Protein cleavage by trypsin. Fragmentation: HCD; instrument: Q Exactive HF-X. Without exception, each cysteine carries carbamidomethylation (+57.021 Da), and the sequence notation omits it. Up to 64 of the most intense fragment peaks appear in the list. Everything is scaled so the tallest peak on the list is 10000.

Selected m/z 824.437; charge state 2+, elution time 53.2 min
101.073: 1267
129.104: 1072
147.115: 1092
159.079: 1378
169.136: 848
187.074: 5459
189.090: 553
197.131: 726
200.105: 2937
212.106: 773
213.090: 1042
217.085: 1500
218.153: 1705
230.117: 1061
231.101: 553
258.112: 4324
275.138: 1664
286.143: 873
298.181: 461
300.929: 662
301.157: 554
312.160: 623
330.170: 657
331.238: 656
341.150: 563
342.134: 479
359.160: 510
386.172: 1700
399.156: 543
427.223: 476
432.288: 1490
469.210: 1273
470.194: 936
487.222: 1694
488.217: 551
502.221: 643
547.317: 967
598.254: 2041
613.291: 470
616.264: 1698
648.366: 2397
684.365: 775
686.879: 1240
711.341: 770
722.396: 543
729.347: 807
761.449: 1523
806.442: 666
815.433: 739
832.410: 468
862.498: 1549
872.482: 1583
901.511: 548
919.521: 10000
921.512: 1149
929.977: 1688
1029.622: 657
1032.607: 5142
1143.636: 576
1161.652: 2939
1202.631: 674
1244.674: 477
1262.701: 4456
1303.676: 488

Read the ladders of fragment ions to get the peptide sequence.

The precursor m/z of 824.437 at charge 2+ translates to a neutral mass of 1646.859 Da.

The y series is read from the C-terminus and starts from water plus a proton (19.018):
y1 147.115: +128.097 = K
y2 218.153: +71.038 = A
y3 331.238: +113.085 = L/I
y4 432.288: +101.050 = T
y5 547.317: +115.029 = D
y6 648.366: +101.049 = T
y7 761.449: +113.083 = L/I
y8 862.498: +101.049 = T
y9 919.521: +57.023 = G
y10 1032.607: +113.086 = L/I
y11 1161.652: +129.045 = E
y12 1262.701: +101.049 = T
The gap from the last y ion to the whole peptide (MH+) is 385.17, which corresponds to a gap (residues unknown)

b ions: N-terminus first, starting mass one proton (1.007):
b ion 187.074: +186.067 = possibly W, or A + D, or E + G (order not shown)
b ion 258.112: +71.038 = A
b ion 386.172: +128.060 = Q
b ion 487.222: +101.050 = T
b ion 616.264: +129.042 = E
b ion 729.347: +113.083 = L/I

So far the sequence reads <186.067>AQTELGTLTDTLAK, with masses in place of the unread parts. L is written for L/I.

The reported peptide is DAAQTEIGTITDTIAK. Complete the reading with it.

DA weighs 186.064, for the gap of 186.067.
The whole peptide comes to 1646.836 Da, against 1646.859 measured.

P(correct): 0.99
Peak identities: 101.073 (Q immonium), 129.104 (y1-H2O), 147.115 (y1), 159.079 (a2), 187.074 (b2), 189.090 (internal-TD-CO), 200.105 (internal-AQ), 213.090 (internal-TE-H2O), 217.085 (internal-TD), 218.153 (y2), 230.117 (a3), 231.101 (internal-TE), 258.112 (b3), 301.157 (internal-AQT), 312.160 (internal-ITD-H2O), 330.170 (internal-ITD), 331.238 (y3), 341.150 (internal-QTE-H2O), 359.160 (internal-QTE), 386.172 (b4), 432.288 (y4), 469.210 (b5-H2O), 470.194 (b5-NH3), 487.222 (b5), 547.317 (y5), 598.254 (b6-H2O), 616.264 (b6), 648.366 (y6), 686.879 (y13-H2O^2+), 711.341 (b7-H2O), 722.396 (y14-H2O^2+), 729.347 (b7), 761.449 (y7), 815.433 (precursor-H2O^2+), 862.498 (y8), 901.511 (y9-H2O), 919.521 (y9), 1032.607 (y10), 1143.636 (y11-H2O), 1161.652 (y11), 1262.701 (y12)